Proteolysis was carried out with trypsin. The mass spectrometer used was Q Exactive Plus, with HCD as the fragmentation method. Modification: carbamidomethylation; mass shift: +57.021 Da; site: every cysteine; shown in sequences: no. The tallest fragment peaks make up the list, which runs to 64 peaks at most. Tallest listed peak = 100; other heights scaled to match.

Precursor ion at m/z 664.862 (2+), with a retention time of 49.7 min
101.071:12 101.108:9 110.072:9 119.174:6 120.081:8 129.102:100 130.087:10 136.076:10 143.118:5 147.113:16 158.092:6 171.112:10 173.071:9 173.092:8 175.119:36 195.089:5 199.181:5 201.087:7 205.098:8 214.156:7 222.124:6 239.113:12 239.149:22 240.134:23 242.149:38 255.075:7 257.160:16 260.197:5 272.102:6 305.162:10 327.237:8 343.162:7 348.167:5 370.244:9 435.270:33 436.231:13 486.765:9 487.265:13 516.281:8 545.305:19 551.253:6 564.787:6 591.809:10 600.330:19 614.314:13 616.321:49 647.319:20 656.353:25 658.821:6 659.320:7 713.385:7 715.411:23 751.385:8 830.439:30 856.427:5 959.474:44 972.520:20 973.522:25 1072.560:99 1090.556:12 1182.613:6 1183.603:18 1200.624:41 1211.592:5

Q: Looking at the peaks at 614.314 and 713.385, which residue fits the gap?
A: The difference is 99.071, which corresponds to valine (V), residue mass 99.068.

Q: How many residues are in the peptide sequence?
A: The peptide is 12 residues long.

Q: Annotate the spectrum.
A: 175.12 is y1 +R; 545.31 is y5; 715.41 is y7 +VA; 830.44 is y8 +D; 959.47 is y9 +E; 1072.56 is y10 +L; 1200.62 is y11 +Q; 257.16 is b2 +KQ; 370.24 is b3 +L; 614.31 is b5 +ED; 713.39 is b6 +V; 158.09 is y1-NH3; 1182.61 is y11-H2O; 1183.60 is y11-NH3; 591.81 is y11-H2O^2; 239.15 is b2-H2O; 240.13 is b2-NH3; 101.11 is a1; 656.35 is p-NH3^2; 143.12 is internal-VA-CO; 171.11 is internal-VA; 173.09 is internal-AE-CO; 201.09 is internal-AE; 214.16 is internal-QL-CO; 242.15 is internal-QL; 343.16 is internal-DVAG; 101.07 is imm. Q

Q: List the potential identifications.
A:
* KQLEDVAGLAER, very strong, 99%

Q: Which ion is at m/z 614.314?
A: The annotation at m/z 614.314 is b5, which stands for the first 5 residues (KQLED), charge 1+.